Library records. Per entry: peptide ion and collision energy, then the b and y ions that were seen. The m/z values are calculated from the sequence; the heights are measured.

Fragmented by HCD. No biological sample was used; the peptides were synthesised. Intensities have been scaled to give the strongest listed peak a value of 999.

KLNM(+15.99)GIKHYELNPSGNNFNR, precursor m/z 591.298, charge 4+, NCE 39
175.119	999	y1
289.162	175	y2
436.230	284	y3
469.766	108	b8^2
550.273	242	y4
551.297	184	b9^2
615.819	299	b10^2
664.316	248	y5
672.361	133	b11^2
673.370	136	b6
721.338	952	y6
729.382	226	b12^2
808.370	380	y7
821.424	108	b14^2
905.422	250	y8

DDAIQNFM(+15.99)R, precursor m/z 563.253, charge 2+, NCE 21
175.119	60	y1
231.061	140	b2
302.098	701	b3
322.154	55	y2
356.166	46	y5^2
412.708	151	y6^2
415.182	347	b4
448.226	168	y7^2
469.223	112	y3
505.740	12	y8^2
543.241	68	b5
583.266	378	y4
657.284	24	b6
711.324	999	y5
804.352	26	b7
824.408	208	y6
895.445	63	y7
951.388	21	b8

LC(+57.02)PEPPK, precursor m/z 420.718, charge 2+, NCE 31
147.113	166	y1
244.166	135	y2
274.122	184	b2
284.160	36	y5^2
341.218	999	y3
364.176	77	y6^2
567.314	434	y5
727.344	53	y6